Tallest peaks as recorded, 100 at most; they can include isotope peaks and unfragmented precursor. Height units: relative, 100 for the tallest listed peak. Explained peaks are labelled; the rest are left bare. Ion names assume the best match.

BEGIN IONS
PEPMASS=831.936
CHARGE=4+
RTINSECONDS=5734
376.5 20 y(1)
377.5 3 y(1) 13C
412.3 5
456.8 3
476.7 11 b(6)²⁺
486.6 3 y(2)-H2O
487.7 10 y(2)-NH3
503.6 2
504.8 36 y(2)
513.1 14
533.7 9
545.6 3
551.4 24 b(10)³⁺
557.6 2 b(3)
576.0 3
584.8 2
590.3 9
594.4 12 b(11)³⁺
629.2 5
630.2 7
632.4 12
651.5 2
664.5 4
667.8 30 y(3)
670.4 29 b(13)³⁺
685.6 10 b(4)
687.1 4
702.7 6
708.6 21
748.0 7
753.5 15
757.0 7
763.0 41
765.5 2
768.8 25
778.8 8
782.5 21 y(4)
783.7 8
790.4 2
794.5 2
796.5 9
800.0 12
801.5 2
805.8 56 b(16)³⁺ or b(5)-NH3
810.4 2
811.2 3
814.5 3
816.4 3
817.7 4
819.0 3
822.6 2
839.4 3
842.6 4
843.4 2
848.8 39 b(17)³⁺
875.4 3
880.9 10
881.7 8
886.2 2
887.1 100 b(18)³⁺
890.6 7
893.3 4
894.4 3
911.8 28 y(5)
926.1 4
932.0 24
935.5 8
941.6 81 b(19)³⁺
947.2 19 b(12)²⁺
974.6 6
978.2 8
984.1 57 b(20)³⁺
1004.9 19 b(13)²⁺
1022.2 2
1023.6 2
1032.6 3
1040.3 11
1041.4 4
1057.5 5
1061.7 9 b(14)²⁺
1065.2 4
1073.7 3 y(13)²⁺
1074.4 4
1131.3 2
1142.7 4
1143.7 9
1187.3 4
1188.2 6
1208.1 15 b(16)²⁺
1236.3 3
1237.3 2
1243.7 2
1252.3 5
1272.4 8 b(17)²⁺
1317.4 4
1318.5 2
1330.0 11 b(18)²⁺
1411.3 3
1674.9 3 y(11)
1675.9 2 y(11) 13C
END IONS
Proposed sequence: [TMT6plex]-LLTQHEN[Deamidated]IK[TMT6plex]NEIDNYEEDYQK[TMT6plex]
Match confidence: 0.65
Lower-ranked matches: [TMT6plex]-LLTQ[Deamidated]HENIK[TMT6plex]NEIDNYEEDYQK[TMT6plex] (prob. 0.15); other (prob. 0.20)
The peaks do not settle the modification site.
Observed mass: 3323.715 Da

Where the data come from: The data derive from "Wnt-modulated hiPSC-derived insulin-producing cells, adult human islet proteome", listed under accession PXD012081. In terms of species, the sample is from Homo sapiens. Sample details: run type: fraction series; material: hiPSC-derived pancreatic endocrine cells and adult pancreatic islets (mixed in TMT pool); extract: basic pH reversed-phase peptide fraction. enzyme=trypsin. Instrument: Orbitrap Fusion (fragmentation by CID). MS2 resolution: low (0.5 m/z tolerance).